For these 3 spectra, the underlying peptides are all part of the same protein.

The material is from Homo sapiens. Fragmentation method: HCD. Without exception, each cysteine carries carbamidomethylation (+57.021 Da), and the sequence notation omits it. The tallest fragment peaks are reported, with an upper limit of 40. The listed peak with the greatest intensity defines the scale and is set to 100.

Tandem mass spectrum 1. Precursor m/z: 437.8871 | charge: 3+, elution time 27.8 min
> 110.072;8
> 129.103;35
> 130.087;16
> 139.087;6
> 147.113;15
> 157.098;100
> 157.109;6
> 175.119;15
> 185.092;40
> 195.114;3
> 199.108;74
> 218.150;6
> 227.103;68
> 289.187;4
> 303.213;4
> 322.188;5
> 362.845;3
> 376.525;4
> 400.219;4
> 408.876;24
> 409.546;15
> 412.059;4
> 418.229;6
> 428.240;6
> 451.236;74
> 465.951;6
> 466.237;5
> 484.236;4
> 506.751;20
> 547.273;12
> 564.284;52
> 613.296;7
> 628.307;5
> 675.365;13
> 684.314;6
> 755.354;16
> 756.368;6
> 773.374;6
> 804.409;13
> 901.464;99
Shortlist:
- SPPEPEKEEAAK (high, 99%)
Interpreted peaks:
157.098 a2+
901.464 y8+
451.236 y8++
199.108 int PE-CO
227.103 int PE
564.284 y10++
185.092 b2+
129.103 y1-H2O+
408.876 y11+++
506.751 y9-H2O++
130.087 y1-NH3+
147.113 y1+
804.409 y7+
675.365 y6+
547.273 y5+
418.229 y4+
218.150 y2+
289.187 y3+
376.525 y10+++
400.219 y4-H2O+
195.114 int PP

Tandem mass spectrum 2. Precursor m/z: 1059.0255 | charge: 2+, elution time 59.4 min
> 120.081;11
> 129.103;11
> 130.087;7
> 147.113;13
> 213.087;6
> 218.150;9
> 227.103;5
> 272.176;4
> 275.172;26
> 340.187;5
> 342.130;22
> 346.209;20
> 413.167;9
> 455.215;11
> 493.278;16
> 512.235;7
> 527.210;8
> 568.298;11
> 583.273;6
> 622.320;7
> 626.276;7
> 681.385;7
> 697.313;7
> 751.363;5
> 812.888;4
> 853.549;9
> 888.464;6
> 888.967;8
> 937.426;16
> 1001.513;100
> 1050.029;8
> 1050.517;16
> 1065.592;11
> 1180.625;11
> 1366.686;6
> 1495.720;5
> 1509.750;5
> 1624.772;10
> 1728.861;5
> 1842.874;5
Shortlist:
- DPELLLLRDDGEEEFAGAK (high, 99%)
Interpreted peaks:
1001.513 y18++
275.172 y3+
342.130 b3+
346.209 y4+
493.278 y5+
937.426 y9+
1050.517 precursor-NH3++
147.113 y1+
129.103 y1-H2O+
1065.592 b9+
120.081 immonium F
568.298 b5+
1180.625 b10+
455.215 b4+
1624.772 b14+
218.150 y2+
888.967 y16++ isotope
1050.029 precursor-H2O++
681.385 b6+
130.087 y1-NH3+
622.320 y6+
888.464 y16++
213.087 b2+
1366.686 b12+
751.363 y7+
1495.720 b13+
340.187 int PEL
1842.874 b16+
227.103 int PE
812.888 b14++

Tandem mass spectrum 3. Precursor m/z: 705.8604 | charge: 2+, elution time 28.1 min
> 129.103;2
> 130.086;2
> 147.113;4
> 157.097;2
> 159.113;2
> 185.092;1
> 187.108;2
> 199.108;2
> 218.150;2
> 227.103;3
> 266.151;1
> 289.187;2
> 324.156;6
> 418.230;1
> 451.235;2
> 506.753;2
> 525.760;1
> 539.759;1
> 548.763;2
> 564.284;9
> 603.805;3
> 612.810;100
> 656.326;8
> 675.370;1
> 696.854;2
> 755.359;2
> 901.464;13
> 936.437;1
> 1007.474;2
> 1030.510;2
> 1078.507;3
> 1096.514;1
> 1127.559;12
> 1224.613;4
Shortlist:
- VSPPEPEKEEAAK (high, 99%)
Interpreted peaks:
612.810 y11++
901.464 y8+
1127.559 y10+
564.284 y10++
656.326 y12++
324.156 int PPE
1224.613 y11+
147.113 y1+
603.805 y11-H2O++
227.103 int PE
451.235 y8++
218.150 y2+
696.854 precursor-H2O++
289.187 y3+
129.103 y1-H2O+
506.753 y9-H2O++
1030.510 y9+
159.113 a2+
187.108 b2+
157.097 int SP-CO
130.086 y1-NH3+
199.108 int PE-CO
675.370 y6+
418.230 y4+
185.092 int SP
266.151 b3-H2O+

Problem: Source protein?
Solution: Cell cycle and apoptosis regulator protein 2 (CCAR2, Q8N163).

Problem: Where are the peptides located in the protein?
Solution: VSPPEPEKEEAAK (568-580), SPPEPEKEEAAK (569-580), DPELLLLRDDGEEEFAGAK (649-667).

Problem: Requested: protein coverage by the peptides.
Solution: 32 of the 923 residues, or 3%.